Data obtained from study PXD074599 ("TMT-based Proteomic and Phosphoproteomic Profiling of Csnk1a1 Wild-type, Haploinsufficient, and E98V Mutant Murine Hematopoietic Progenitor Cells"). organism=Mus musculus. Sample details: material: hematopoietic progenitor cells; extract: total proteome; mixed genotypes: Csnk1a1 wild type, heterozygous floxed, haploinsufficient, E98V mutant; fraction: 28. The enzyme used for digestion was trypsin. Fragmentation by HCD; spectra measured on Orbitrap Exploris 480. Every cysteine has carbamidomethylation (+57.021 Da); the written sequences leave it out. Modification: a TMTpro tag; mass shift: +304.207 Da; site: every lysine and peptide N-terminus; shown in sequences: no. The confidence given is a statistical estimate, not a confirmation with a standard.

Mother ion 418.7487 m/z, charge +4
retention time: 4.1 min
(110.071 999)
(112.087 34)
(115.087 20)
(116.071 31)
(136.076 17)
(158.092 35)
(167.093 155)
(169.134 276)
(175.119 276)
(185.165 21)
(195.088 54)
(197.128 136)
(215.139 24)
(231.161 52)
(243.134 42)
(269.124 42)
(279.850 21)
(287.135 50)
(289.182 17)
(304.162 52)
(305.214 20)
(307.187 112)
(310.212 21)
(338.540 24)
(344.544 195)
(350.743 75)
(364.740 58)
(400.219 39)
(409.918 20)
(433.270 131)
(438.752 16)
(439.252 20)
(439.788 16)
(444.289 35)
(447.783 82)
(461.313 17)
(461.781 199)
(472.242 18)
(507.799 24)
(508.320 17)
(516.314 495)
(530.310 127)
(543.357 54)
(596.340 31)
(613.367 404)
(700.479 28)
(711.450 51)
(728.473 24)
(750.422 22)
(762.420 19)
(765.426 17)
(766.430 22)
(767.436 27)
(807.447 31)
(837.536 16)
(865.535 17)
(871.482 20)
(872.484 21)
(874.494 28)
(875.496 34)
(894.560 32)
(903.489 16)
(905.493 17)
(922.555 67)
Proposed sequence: RVPAHGHPVIER
Est. probability: 0.99
PTMs: only the fixed ones
Matched intensity: 82%
Bonds covered: 8 of 11
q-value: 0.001
Observed mass: 1670.966 Da
Annotated peaks:
mz,ion
110.071,immonium H
112.087,immonium R-NH3
158.092,y1-NH3
167.093,int. HG-CO
169.134,int. VP-CO
175.119,y1
195.088,int. HG
197.128,int. VP
215.139,int. IE-CO
231.161,b1++
243.134,int. IE
287.135,y2-NH3
289.182,b5+++
304.162,y2
305.214,cleaved tag
307.187,y5++
310.212,int. PVI
364.740,b4++
400.219,y3-NH3
433.270,b5++
439.252,int. PVIE
461.313,b1
461.781,b6++
516.314,y4
530.310,b7++
543.357,b2-NH3
596.340,y5-NH3
613.367,y5
700.479,a4
711.450,b4-NH3
728.473,b4
750.422,y6
807.447,y7
837.536,a5
865.535,b5
894.560,a6
922.555,b6